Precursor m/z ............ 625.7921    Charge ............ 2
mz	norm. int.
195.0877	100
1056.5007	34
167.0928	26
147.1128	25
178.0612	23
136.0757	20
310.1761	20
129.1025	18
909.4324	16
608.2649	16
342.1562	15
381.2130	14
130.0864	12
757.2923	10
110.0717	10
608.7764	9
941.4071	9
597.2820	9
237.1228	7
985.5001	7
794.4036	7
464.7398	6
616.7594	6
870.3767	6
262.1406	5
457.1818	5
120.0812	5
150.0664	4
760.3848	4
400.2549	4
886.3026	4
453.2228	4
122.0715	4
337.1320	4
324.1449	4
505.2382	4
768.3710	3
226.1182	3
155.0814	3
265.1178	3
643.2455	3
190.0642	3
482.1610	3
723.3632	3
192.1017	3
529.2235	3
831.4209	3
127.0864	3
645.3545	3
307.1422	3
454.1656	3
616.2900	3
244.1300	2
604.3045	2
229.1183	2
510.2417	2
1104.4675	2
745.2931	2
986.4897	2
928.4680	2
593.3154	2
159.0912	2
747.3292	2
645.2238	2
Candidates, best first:
1. GHFDADNIAYK: 99%
Mass error: -2.5 ppm; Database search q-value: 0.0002; Protein match: Spectrin alpha chain (PSYICH_LOCUS6512, A0A9P0G8J2); Species: Psylliodes chrysocephalus
Peak assignments: 110.0717 [imm H], 120.0812 [imm F], 129.1025 [y1-H2O+], 130.0864 [y1-NH3+], 136.0757 [imm Y], 147.1128 [y1+], 167.0928 [a2+], 195.0877 [b2+], 310.1761 [y2+], 324.1449 [b3-H2O+], 342.1562 [b3+], 381.2130 [y3+], 457.1818 [b4+], 597.2820 [y10++], 643.2455 [b6+], 723.3632 [y6+], 757.2923 [b7+], 794.4036 [y7+], 870.3767 [b8+], 909.4324 [y8+], 941.4071 [b9+], 1056.5007 [y9+], 1104.4675 [b10+]
Another precursor seems to contribute: YTGPADAADIQK (2+), giving 265.1178 [b2+], 645.3545 [y6+], 747.3292 [b8+], 760.3848 [y7+], 831.4209 [y8+], 928.4680 [y9+], 985.5001 [y10+]

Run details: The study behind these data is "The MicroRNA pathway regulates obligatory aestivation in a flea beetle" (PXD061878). This sample is of Psylliodes chrysocephalus origin. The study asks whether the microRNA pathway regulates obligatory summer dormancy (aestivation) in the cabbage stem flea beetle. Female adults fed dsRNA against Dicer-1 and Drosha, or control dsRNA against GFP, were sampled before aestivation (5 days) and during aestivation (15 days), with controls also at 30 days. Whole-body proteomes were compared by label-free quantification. The sample: material: whole body, adult females (pool of 4). Proteins were cut into peptides with trypsin. Peptides were fragmented with HCD and the spectra were recorded on Q Exactive.